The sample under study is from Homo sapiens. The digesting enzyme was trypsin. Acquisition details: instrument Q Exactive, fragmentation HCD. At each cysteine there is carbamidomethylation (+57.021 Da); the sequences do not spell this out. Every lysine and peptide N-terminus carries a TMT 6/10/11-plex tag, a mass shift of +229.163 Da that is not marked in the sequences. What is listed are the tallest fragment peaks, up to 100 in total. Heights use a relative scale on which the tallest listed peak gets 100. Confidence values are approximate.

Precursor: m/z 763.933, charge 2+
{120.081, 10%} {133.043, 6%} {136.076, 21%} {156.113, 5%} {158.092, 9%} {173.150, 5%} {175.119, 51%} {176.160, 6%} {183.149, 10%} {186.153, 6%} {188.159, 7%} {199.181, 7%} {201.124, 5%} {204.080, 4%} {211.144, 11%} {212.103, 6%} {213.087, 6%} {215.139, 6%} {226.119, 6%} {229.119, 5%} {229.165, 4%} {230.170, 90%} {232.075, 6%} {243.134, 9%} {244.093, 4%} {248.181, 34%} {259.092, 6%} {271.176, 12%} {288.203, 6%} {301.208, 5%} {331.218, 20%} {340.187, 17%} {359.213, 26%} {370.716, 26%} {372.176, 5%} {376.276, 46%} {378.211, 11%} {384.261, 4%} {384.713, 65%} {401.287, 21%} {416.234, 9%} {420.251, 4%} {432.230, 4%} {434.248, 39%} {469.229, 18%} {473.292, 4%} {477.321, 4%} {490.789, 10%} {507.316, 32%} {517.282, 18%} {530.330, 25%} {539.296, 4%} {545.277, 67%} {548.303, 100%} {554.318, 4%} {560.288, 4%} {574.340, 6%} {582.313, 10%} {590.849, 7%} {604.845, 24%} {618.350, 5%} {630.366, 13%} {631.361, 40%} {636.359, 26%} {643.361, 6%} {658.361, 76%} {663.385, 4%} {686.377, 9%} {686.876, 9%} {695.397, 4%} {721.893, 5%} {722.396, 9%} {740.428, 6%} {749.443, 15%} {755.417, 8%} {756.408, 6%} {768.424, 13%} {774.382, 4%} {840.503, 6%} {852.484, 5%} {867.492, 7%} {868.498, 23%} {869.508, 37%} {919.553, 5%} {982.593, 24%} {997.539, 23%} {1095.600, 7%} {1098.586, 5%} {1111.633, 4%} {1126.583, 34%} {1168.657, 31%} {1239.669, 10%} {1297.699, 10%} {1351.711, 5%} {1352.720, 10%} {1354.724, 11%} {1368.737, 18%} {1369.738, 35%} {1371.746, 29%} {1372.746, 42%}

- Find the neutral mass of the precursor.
  The m/z less the proton mass (1.00728), all multiplied by 2, is 1525.851 Da.

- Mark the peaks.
  175.12: y1
288.20: y2
401.29: y3
530.33: y4
869.51: y7
982.59: y8
1111.63: y9
1168.66: y10
359.21: b1
416.23: b2
545.28: b3
658.36: b4
755.42: b5
868.50: b6
997.54: b7
1126.58: b8
1239.67: b9
158.09: y1-NH3
271.18: y2-NH3
384.26: y3-NH3
852.48: y7-NH3
331.22: a1
517.28: a3
630.37: a4
840.50: a6
1098.59: a8
340.19: int. ELP
372.18: int. LEE
469.23: int. PLEE
582.31: int. PLEEL
695.40: int. PLEELL
230.17: tag ion

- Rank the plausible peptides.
  - EGELPLEELLR (high, 99%)